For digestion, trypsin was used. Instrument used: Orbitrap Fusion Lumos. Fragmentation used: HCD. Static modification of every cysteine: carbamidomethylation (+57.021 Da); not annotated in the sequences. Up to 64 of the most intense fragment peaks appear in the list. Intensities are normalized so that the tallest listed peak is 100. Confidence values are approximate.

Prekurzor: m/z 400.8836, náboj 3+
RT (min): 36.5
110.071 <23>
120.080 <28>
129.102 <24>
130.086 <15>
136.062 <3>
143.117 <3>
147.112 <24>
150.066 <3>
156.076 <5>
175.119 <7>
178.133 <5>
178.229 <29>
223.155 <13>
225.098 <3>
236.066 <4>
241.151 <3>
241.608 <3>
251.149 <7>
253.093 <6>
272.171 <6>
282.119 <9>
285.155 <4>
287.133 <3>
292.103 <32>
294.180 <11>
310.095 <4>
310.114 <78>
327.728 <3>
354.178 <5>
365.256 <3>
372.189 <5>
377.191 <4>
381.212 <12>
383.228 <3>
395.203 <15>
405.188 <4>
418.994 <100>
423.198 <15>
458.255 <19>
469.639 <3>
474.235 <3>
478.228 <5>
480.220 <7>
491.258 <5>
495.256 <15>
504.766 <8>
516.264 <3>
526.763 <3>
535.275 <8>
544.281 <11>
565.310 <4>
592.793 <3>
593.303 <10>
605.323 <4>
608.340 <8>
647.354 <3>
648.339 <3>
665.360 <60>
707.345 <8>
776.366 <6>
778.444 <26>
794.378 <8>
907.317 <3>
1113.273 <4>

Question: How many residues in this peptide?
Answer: Number of residues: 11.

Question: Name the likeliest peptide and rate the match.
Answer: IGDHIGLNSFK, high

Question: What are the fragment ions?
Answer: 110.071 is imm(H), 120.080 is imm(F), 129.102 is y1-H2O, 130.086 is y1-NH3, 143.117 is a2, 147.112 is y1, 223.155 is int HI-CO, 225.098 is int DH-CO, 251.149 is int HI, 253.093 is int DH, 285.155 is int GLN, 294.180 is y2, 310.114 is int GDH, 372.189 is int GLNS, 381.212 is y3, 395.203 is precursor-NH3+++, 405.188 is b4-H2O, 423.198 is b4, 458.255 is y8++, 478.228 is y4-NH3, 495.256 is y4, 535.275 is y10-H2O++, 544.281 is y10++, 565.310 is a6, 593.303 is b6, 608.340 is y5, 647.354 is y6-H2O, 648.339 is y6-NH3, 665.360 is y6, 778.444 is y7

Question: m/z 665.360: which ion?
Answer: The annotation at m/z 665.360 is y6, which stands for the last 6 residues (GLNSFK), charge 1+.

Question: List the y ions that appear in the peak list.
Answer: y1, y2, y3, y4, y5, y6, y7, y8 and y10.

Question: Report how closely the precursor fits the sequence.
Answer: The calculated m/z is 400.8839, so the error is -0.7 ppm.